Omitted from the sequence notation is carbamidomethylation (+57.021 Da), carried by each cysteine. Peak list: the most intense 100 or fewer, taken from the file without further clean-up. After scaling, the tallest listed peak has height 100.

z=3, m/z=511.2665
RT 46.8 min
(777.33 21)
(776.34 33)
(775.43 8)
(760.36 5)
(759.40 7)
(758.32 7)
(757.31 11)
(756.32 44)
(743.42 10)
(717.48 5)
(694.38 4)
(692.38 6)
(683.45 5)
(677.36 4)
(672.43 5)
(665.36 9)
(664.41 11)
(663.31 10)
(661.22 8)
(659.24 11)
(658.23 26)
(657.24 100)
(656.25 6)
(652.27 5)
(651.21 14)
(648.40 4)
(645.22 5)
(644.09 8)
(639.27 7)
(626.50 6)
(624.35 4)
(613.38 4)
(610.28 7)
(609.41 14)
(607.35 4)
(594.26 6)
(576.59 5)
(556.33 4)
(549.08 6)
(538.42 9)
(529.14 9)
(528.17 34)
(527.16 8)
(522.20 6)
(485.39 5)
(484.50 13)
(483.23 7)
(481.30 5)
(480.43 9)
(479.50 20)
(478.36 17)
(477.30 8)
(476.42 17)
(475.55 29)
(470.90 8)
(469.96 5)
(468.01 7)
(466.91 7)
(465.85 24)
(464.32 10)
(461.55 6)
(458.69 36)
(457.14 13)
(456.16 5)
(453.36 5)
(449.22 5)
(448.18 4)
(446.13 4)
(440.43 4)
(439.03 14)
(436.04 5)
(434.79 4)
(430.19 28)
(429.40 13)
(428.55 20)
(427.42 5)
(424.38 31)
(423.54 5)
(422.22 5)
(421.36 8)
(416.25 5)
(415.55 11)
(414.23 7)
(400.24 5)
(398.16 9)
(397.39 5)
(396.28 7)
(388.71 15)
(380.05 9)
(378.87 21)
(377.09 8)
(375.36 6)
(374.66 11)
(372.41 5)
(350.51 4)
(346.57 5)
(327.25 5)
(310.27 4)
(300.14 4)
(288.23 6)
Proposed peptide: VK[Label:2H(4)]EGMNIVEAM[Oxidation]ER[Label:13C(6)]
Match confidence: 99%
Mods: a SILAC label on K2, oxidation on M11 and a heavy SILAC label on R13 | Elemental formula: C56[13C]6H104[2H]4N18O22S2 | Backbone bonds with an ion: 6 of 12 | Source protein: Peptidyl-prolyl cis-trans isomerase A (PPIA, P62937) | Protein positions: 132-144 | Species: Homo sapiens | Neutral mass: 1530.778 Da | Residues whose order the peaks leave open: V1-K2, E3-N6, M11-R13
Peak identities: 378.87: y(6)²⁺; 388.71: b(7)²⁺; 457.14: y(3); 528.17: y(4); 529.14: y(4) iso1; 538.42: b(10)²⁺; 651.21: y(11)²⁺; 657.24: y(5); 658.23: y(5) iso1; 663.31: b(6); 756.32: y(6); 757.31: y(6) iso1; 776.34: b(7); 777.33: b(7) iso1

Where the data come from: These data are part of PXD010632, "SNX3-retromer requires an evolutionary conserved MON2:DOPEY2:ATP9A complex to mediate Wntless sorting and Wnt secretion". The sample under study is from Homo sapiens. The sample: strain: RPE-1; material: cell lysate; extract: GFP nanotrap immunoprecipitation; silac channels: GFP (light), GFP-SNX3 (medium), GFP-SNX12 (heavy). Proteolysis was carried out with trypsin. Peptides were fragmented with CID and the spectra were recorded on LTQ Orbitrap Velos. Low-resolution MS/MS; allow 0.5 m/z on fragment masses.